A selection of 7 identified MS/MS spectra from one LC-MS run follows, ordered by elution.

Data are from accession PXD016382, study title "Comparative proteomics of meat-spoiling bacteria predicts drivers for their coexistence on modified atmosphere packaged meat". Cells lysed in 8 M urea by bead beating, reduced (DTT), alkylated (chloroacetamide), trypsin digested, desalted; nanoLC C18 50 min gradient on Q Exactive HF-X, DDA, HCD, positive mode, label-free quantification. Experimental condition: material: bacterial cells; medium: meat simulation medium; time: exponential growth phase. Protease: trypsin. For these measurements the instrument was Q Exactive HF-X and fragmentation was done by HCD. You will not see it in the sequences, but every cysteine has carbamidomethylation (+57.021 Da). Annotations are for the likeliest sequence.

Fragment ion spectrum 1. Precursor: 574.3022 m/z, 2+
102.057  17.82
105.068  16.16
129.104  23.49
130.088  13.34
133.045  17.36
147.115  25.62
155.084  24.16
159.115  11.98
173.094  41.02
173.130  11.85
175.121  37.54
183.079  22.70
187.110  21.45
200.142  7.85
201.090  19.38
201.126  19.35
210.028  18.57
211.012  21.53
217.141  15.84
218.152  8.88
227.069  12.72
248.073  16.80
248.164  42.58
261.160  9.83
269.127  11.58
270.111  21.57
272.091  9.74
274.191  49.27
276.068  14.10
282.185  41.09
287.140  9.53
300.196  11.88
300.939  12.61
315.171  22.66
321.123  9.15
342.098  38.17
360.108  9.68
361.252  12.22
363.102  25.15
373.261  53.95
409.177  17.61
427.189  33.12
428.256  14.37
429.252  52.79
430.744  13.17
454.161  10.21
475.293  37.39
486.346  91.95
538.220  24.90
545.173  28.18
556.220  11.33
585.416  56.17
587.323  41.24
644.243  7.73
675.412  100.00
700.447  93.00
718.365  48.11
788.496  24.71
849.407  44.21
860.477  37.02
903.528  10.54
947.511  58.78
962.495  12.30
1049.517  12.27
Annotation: 175.121 y1 +R, 274.191 y2 +V, 373.261 y3 +V, 486.346 y4 +L, 585.416 y5 +V, 700.447 y6 +D, 860.477 y7 +C, 430.744 y7++, 947.511 y8 +S, 201.090 b2 +EA, 183.079 b2-H2O, 270.111 b3-H2O, 545.173 b5-H2O, 644.243 b6-H2O, 102.057 a1, 173.094 a2, 363.102 int(SCD), 133.045 immonium C(cam)
Call: EASCDVLVVR [very high]
Likely also present: VSIMMGTPANK, 2+, precursor 574.80. Ions: 147.115 y1, 187.110 b2, 261.160 y2, 300.196 b3, 429.252 y4, 587.323 y6, 718.365 y7, 849.407 y8, 962.495 y9

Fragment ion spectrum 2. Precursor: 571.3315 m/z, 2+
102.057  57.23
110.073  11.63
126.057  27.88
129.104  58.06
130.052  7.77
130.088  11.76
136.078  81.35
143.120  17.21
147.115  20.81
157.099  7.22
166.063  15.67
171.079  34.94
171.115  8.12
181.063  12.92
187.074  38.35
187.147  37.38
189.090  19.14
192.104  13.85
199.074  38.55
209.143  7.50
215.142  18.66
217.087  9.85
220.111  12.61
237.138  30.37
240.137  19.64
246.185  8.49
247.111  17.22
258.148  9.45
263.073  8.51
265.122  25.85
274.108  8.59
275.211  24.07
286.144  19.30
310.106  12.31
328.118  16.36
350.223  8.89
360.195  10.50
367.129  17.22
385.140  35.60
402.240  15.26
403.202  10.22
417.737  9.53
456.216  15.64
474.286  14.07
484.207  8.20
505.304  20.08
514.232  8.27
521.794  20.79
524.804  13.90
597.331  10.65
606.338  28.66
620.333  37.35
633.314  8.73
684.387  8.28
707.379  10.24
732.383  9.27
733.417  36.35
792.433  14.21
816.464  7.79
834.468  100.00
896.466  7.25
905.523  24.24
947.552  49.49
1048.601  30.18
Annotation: 147.115 y1 +K, 246.185 y2 +V, 792.433 y7, 905.523 y8 +L, 521.794 y9++ +H, 237.138 b2 +VH, 350.223 b3 +L, 896.466 b8, 129.104 y1-H2O, 130.088 y1-NH3, 209.143 a2, 102.057 immonium E, 110.073 immonium H
Call: VHLGNFVEVK [high]
Likely also present: ESEGVYTITLDTEKK, 3+, precursor 571.63. Ions: 217.087 b2, 275.211 y2, 505.304 y4, 620.333 y5, 733.417 y6, 834.468 y7, 947.552 y8, 1048.601 y9

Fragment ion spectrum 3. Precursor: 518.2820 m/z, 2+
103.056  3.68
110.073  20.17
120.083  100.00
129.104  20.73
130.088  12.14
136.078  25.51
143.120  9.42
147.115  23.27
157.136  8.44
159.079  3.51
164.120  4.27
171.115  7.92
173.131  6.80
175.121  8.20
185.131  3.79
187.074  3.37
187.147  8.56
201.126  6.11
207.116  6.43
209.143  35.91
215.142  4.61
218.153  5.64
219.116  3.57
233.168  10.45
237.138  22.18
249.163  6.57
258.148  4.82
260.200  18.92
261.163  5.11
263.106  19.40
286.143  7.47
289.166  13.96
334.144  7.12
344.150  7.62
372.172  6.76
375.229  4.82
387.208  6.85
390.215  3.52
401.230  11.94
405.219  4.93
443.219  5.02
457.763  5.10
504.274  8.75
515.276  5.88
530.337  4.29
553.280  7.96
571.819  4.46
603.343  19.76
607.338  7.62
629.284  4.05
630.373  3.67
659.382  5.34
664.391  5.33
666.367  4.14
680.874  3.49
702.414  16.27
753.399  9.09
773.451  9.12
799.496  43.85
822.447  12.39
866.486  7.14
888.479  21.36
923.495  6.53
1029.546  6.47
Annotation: 147.115 y1 +K, 218.153 y2 +A, 664.391 y5 +WFI, 401.230 y6++ +H, 372.172 b3 +AYH, 129.104 y1-H2O, 130.088 y1-NH3, 201.126 y2-NH3, 207.116 a2, 110.073 immonium H, 120.083 immonium F, 136.078 immonium Y
Call: AYHWFIAK [high]
Likely also present: ITYEIIER, 2+, precursor 518.79. Ions: 175.121 y1, 215.142 b2, 530.337 y4, 659.382 y5, 822.447 y6, 923.495 y7

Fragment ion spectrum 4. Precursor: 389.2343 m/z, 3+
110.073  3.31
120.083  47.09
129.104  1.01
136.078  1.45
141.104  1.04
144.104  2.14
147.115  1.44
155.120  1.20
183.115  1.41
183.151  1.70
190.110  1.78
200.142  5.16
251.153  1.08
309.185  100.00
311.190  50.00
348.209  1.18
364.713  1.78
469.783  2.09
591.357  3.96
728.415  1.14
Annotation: 147.115 y1 +K, 591.357 y5, 728.415 y6 +H, 364.713 y6++, 469.783 y8++ +PL, 129.104 y1-H2O, 200.142 a2, 348.209 int(PLH), 110.073 immonium H, 120.083 immonium F
Call: NLPLHPLSFK [high]

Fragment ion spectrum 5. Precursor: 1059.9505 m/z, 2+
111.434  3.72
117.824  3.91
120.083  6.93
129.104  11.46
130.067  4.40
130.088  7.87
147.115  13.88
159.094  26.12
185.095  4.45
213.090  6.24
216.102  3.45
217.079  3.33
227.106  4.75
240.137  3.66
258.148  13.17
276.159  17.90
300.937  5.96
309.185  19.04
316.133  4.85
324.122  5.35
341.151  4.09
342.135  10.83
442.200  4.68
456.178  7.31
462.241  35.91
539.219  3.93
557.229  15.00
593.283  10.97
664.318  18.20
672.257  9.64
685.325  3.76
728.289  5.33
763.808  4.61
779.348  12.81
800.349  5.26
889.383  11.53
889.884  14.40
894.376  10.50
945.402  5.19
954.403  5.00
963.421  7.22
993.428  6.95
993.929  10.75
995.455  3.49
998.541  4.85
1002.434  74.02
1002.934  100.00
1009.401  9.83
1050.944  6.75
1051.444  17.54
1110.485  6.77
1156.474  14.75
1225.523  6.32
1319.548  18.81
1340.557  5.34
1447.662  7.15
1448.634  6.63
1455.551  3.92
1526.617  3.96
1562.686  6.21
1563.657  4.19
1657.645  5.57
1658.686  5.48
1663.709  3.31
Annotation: 147.115 y1 +K, 276.159 y2 +E, 462.241 y3 +W, 593.283 y4 +M, 664.318 y5 +A, 779.348 y6 +D, 894.376 y7 +D, 1009.401 y8 +D, 1156.474 y9 +F, 1319.548 y10 +Y, 1562.686 y12 +DK, 1663.709 y13 +T, 889.383 y14++ +N, 1002.434 y16++ +PE, 213.090 b2 +DP, 342.135 b3 +E, 456.178 b4 +N, 557.229 b5 +T, 672.257 b6 +D, 800.349 b7 +K, 963.421 b8 +Y, 1110.485 b9 +F, 1225.523 b10 +D, 1340.557 b11 +D, 728.289 b12++ +D, 1526.617 b13 +A, 763.808 b13++, 1657.645 b14 +M, 129.104 y1-H2O, 130.088 y1-NH3, 258.148 y2-H2O, 993.428 y16-H2O++, 993.929 y16-NH3++, 324.122 b3-H2O, 539.219 b5-H2O, 945.402 b8-H2O, 185.095 a2, 1050.944 prec-H2O++, 1051.444 prec-NH3++, 216.102 int(NT), 227.106 int(PE), 316.133 int(WE), 341.151 int(PEN), 442.200 int(PENT), 685.325 int(PENTDK), 120.083 immonium F, 159.094 immonium W, 889.884 y14++ isotope, 1002.934 y16++ isotope
Call: DPENTDKYFDDDAMWEK [very high]

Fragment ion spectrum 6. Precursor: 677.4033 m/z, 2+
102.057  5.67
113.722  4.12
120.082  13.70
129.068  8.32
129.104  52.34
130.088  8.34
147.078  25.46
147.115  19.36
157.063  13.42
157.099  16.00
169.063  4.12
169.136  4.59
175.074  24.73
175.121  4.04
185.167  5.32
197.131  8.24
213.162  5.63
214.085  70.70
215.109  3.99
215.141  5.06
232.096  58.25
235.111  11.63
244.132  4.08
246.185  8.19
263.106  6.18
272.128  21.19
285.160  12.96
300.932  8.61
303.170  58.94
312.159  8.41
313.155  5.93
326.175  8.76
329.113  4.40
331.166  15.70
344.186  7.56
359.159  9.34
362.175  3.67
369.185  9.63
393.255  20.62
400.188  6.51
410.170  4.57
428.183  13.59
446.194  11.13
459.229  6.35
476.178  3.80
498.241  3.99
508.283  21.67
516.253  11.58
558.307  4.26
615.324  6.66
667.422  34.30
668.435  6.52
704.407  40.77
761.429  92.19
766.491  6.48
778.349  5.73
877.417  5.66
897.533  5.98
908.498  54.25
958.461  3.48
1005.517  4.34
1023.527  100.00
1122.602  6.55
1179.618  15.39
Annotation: 147.115 y1 +K, 246.185 y2 +V, 667.422 y6, 766.491 y7 +V, 897.533 y8 +M, 215.141 b2 +IT, 344.186 b3 +E, 129.104 y1-H2O, 130.088 y1-NH3, 197.131 b2-H2O, 326.175 b3-H2O, 102.057 immonium E
Call: ITEIMVPPINVK [high]

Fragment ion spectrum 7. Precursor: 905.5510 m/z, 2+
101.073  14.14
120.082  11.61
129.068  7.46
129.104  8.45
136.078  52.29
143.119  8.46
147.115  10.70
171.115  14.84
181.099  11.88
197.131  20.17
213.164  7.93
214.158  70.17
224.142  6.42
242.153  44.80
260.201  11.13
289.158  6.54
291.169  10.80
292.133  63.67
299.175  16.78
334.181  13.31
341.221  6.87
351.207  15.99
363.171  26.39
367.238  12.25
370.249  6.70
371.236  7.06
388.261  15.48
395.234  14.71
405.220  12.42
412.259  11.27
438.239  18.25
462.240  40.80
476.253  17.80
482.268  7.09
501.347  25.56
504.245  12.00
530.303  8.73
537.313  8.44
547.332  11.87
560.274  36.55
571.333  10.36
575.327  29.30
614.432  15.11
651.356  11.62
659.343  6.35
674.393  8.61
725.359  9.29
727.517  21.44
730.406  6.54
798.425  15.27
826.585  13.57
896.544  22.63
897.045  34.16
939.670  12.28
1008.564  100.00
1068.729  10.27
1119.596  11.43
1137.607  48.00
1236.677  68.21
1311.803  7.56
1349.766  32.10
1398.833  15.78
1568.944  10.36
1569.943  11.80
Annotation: 147.115 y1 +K, 260.201 y2 +L, 388.261 y3 +Q, 501.347 y4 +I, 614.432 y5 +I, 727.517 y6 +L, 826.585 y7 +V, 939.670 y8 +L, 1311.803 y11 +NEE, 1398.833 y12 +S, 1568.944 y14 +GL, 242.153 b2 +QI, 299.175 b3 +G, 412.259 b4 +L, 129.104 y1-H2O, 370.249 y3-H2O, 371.236 y3-NH3, 224.142 b2-H2O, 395.234 b4-NH3, 482.268 b5-NH3, 725.359 b7-NH3, 101.073 a1, 214.158 a2, 896.544 prec-H2O++, 897.045 prec-H2O++ isotope, 1569.943 y14 isotope
Call: QIGLSNEELVLIIQLK [very high]